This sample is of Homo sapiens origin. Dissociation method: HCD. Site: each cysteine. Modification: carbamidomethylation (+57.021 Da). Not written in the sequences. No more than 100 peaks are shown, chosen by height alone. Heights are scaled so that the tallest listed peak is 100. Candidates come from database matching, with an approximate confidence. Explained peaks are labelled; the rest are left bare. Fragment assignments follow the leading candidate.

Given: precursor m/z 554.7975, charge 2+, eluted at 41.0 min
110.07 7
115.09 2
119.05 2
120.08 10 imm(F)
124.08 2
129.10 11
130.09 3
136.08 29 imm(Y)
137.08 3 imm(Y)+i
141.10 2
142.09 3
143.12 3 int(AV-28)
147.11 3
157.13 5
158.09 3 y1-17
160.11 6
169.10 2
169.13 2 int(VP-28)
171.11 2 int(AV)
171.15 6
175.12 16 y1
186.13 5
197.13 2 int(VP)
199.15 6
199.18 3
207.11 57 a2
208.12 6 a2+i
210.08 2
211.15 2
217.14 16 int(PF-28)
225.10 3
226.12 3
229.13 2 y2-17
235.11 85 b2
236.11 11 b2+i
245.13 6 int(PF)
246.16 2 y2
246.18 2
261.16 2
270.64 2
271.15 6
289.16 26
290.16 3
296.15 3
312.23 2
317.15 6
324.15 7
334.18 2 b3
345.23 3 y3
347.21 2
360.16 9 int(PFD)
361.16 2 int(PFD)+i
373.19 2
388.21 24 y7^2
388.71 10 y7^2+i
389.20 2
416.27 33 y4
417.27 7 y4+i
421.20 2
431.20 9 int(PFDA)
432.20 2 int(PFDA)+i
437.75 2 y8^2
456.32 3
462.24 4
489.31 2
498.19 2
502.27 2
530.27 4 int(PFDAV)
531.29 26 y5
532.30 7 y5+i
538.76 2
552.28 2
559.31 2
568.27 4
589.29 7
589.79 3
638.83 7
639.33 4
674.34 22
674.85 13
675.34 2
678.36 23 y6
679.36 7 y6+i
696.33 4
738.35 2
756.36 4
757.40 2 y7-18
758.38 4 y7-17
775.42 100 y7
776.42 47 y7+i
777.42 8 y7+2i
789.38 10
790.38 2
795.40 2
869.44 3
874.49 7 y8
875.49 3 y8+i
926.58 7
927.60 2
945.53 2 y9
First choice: YAVPFDAVAR
Certainty: 99%
Mods: none
Elemental formula: C52H77N13O14
Matched intensity: 69%
Bonds covered: 9 of 9
Source protein: Docking protein 2 (DOK2, O60496)
Protein positions: 299-308
Protein's organism: Homo sapiens
Precursor neutral mass: 1107.580 Da
Residues the ladder does not order: none